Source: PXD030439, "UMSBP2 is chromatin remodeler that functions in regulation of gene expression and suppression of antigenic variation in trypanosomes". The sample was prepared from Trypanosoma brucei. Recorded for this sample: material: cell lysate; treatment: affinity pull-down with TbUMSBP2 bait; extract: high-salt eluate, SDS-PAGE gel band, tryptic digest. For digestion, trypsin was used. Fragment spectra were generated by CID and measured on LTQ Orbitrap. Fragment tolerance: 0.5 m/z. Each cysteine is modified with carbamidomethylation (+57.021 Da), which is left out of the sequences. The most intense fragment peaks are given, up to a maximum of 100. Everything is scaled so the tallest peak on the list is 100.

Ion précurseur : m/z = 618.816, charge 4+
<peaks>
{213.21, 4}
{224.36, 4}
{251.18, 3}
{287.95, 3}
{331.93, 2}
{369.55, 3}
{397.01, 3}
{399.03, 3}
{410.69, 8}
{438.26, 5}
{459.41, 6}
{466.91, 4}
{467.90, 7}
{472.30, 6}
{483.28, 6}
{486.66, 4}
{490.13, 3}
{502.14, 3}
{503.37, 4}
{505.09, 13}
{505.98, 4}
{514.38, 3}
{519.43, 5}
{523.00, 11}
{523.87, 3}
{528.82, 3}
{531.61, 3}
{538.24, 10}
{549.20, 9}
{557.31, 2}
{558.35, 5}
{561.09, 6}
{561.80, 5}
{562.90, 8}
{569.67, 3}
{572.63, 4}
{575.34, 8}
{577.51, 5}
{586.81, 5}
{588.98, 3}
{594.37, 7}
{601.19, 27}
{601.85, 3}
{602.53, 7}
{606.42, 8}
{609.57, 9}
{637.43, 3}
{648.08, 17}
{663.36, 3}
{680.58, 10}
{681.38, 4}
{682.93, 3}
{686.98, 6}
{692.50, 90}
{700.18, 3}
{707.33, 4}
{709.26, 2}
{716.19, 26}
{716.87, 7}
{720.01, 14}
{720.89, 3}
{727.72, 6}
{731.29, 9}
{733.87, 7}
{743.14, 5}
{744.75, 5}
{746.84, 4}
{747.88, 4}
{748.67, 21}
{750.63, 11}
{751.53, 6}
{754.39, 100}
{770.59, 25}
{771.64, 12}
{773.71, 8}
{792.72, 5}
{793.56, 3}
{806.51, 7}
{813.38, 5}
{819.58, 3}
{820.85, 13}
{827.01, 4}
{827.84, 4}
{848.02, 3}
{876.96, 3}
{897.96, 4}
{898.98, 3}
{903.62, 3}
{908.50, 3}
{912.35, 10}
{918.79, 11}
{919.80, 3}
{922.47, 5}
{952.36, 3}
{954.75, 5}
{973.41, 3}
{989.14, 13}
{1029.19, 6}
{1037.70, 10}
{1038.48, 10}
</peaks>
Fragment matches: 438.26: y4, 637.43: y6, 750.63: y7, 720.01: y13++, 770.59: y14++, 989.14: y18++, 213.21: b2, 707.33: b7, 918.79: b17++, 549.20: y5-NH3, 575.34: b6-H2O, 1037.70: y19++ or b20-H2O++, 751.53: y7 13C
Sequences that fit: {"LVDAPPNLLTTATFTEIAQGYAK + a calcium ion in place of two protons (+37.947 Da) (site open)": "40%", "none of these": "60%"}